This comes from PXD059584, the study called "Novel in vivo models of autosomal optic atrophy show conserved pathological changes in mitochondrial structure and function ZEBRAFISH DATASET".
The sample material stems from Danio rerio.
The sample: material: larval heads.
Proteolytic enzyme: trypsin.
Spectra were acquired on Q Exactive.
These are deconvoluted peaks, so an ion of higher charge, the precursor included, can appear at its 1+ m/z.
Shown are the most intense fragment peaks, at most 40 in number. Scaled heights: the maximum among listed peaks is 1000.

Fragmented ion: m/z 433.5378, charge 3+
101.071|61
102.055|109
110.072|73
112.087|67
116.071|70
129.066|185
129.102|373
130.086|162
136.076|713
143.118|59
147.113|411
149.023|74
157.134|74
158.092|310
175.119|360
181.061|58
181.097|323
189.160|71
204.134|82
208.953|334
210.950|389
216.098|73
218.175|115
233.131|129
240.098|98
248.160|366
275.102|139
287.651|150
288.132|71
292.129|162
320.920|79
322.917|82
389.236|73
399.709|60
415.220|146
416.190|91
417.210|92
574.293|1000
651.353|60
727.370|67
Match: EQNEAINHDTK
Match confidence: highly likely, 90%
Mods: none
Formula: C52H83N17O22
Calculated monoisotopic mass: 1297.5899 Da
Error: +1.3 ppm
Explained intensity: 25%
Cleavages seen: 4 of 10
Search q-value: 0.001
Annotation:
101.071|61 (Imm-Q)
102.055|109 (a1)
110.072|73 (Imm-H)
112.087|67 (n/a)
116.071|70 (y2-NH3(2+))
129.066|185 (n/a)
129.102|373 (y1-H2O)
130.086|162 (y1-NH3)
136.076|713 (n/a)
143.118|59 (n/a)
147.113|411 (y1)
149.023|74 (n/a)
157.134|74 (n/a)
158.092|310 (n/a)
175.119|360 (n/a)
181.061|58 (n/a)
181.097|323 (n/a)
189.160|71 (n/a)
204.134|82 (n/a)
208.953|334 (n/a)
210.950|389 (n/a)
216.098|73 (n/a)
218.175|115 (n/a)
233.131|129 (n/a)
240.098|98 (b2-H2O)
248.160|366 (y2)
275.102|139 (n/a)
287.651|150 (n/a)
288.132|71 (n/a)
292.129|162 (n/a)
320.920|79 (n/a)
322.917|82 (n/a)
389.236|73 (n/a)
399.709|60 (y7(2+))
415.220|146 (n/a)
416.190|91 (n/a)
417.210|92 (n/a)
574.293|1000 (n/a)
651.353|60 (n/a)
727.370|67 (y6)